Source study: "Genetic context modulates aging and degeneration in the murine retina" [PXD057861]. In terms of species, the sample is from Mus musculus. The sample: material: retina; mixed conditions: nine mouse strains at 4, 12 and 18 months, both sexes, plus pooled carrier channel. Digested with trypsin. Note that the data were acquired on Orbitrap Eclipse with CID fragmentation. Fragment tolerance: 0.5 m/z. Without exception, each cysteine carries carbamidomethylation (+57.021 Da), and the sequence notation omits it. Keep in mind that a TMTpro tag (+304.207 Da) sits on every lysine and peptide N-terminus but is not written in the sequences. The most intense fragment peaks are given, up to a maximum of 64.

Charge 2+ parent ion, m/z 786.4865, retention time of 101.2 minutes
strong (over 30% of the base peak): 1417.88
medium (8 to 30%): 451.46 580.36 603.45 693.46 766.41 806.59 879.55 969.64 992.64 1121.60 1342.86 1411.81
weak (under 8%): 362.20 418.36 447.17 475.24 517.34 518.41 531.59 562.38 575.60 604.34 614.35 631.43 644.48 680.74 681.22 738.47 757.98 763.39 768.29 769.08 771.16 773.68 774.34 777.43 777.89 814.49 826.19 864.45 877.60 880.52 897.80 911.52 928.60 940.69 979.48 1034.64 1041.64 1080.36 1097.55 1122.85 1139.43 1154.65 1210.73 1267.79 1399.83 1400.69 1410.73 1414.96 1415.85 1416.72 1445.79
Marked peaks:
- y(1) +K, 451.46
- y(2) +E, 580.36
- y(3) +L, 693.46
- y(4) +L, 806.59
- y(5) +Y, 969.64
- y(7) +LQ, 1210.73
- b(1) +G, 362.20
- b(2) +L, 475.24
- b(3) +Q, 603.45
- b(4) +Y, 766.41
- b(5) +L, 879.55
- b(6) +L, 992.64
- b(7) +E, 1121.60
- y(2)-H2O, 562.38
- a(4), 738.47
- b(3) isotope, 604.34
- b(5) isotope, 880.52
Matches:
- GLQYLLEK 99%
Modifications: only the fixed ones; Formula: C61[13C]14H124N12[15N]4O19; Theoretical neutral mass: 1570.9580 Da; Precursor error: +0.3 ppm; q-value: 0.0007; Protein: Beta-crystallin B2 (Crybb2, P62696); Location: 161-168; Protein's organism: Mus musculus; Precursor neutral mass: 1570.958 Da